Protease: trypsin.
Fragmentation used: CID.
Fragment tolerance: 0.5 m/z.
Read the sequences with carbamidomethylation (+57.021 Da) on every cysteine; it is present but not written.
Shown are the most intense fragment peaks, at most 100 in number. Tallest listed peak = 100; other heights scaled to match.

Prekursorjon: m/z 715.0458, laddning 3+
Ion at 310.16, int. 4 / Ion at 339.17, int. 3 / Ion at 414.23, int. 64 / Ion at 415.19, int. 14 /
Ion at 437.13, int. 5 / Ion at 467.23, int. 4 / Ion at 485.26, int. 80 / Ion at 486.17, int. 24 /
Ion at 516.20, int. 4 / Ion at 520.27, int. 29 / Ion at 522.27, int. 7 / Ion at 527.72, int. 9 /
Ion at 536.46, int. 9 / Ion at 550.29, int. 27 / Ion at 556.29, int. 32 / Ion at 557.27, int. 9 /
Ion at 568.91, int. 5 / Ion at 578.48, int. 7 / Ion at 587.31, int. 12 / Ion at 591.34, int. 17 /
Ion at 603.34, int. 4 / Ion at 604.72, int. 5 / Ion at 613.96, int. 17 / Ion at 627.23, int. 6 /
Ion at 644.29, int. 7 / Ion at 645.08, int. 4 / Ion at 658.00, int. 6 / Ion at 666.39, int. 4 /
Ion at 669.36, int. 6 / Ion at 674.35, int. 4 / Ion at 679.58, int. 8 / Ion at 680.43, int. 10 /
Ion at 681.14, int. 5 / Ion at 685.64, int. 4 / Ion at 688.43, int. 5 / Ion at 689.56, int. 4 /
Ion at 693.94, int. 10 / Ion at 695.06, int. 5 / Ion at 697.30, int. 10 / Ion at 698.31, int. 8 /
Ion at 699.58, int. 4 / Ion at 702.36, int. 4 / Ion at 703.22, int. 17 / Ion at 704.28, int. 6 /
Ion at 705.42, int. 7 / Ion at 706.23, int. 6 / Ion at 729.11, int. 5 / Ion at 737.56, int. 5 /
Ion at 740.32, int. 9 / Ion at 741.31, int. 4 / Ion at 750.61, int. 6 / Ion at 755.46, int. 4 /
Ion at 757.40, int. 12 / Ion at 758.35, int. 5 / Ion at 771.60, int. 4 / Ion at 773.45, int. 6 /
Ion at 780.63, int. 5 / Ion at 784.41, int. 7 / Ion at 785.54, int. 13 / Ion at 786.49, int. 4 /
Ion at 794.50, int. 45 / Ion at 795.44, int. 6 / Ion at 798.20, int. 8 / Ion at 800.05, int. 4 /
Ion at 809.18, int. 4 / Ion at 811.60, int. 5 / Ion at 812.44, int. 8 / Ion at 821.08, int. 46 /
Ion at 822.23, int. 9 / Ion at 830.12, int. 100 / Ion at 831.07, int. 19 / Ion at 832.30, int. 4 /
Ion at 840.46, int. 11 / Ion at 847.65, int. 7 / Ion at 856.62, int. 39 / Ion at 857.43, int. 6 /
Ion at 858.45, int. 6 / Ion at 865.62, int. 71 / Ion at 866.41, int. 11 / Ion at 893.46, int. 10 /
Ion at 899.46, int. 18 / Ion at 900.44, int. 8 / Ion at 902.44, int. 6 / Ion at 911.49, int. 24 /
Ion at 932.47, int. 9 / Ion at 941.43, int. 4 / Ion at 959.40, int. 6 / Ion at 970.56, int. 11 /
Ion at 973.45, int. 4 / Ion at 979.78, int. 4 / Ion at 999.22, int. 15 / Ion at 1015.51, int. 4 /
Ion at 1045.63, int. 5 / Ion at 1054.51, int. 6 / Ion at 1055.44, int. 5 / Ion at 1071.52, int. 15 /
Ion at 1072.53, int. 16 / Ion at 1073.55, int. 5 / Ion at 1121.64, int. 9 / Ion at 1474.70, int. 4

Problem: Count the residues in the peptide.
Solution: Length: 22 residues.

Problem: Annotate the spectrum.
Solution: 414.23 = y4; 485.26 = y5; 556.29 = y6; 669.36 = y7; 784.41 = y8; 899.46 = y9; 970.56 = y10; 1071.52 = y11; 536.46 = y11++; 693.94 = y14++; 750.61 = y15++; 800.05 = y16++; 644.29 = b7; 757.40 = b8; 858.45 = b9; 959.40 = b10; 1072.53 = b11; 587.31 = b12++; 680.43 = b14++; 1474.70 = b15; 794.50 = b16++; 830.12 = b17++; 865.62 = b18++; 999.22 = b21++; 467.23 = y5-H2O; 627.23 = b7-NH3; 740.32 = b8-NH3; 840.46 = b9-H2O; 941.43 = b10-H2O; 613.96 = b13-H2O++; 785.54 = b16-H2O++; 821.08 = b17-H2O++; 856.62 = b18-H2O++ or y17++; 415.19 = y4 isotope; 486.17 = y5 isotope; 557.27 = y6 isotope; 741.31 = b8-NH3 isotope; 758.35 = b8 isotope; 1073.55 = b11 isotope

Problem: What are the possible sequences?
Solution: ANSASNVITTITADDLAAPGLK (very high)

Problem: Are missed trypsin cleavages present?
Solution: It has none.

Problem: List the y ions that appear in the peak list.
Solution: y4, y5, y6, y7, y8, y9, y10, y11, y14, y15 and y16.

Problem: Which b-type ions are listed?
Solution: b7, b8, b9, b10, b11, b12, b14, b15, b16, b17, b18 and b21.

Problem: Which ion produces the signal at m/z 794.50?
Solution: The annotation at m/z 794.50 is b16++, which stands for the first 16 residues (ANSASNVITTITADDL), charge 2+.